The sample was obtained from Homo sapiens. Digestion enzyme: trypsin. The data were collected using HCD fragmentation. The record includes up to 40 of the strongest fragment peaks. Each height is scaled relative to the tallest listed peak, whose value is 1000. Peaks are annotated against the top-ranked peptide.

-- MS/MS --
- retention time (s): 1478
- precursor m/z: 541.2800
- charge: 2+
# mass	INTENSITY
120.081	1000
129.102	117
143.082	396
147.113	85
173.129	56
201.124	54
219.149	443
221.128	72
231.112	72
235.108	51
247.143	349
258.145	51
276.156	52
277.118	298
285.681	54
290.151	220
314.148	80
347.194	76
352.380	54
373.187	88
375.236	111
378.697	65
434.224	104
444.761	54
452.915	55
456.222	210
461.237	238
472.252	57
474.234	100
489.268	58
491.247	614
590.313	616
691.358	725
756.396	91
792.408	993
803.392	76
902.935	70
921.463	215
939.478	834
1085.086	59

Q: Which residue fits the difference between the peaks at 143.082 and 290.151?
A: The residue mass of phenylalanine (F) is 147.068, which matches the gap of 147.069.

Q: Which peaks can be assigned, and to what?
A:
147.113 → y1 +K
276.156 → y2 +E
347.194 → y3 +A
434.224 → y4 +S
491.247 → y5 +G
590.313 → y6 +V
691.358 → y7 +T
792.408 → y8 +T
939.478 → y9 +F
143.082 → b1 +(carb)-V
290.151 → b2 +F
129.102 → y1-H2O
258.145 → y2-H2O
921.463 → y9-H2O
461.237 → y9-H2O++
373.187 → b3-H2O
474.234 → b4-H2O
173.129 → int(TV-CO)
201.124 → int(TV)
120.081 → immonium F

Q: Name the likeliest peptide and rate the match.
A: (carb)-VFTTVGSAEK
Conf.: confident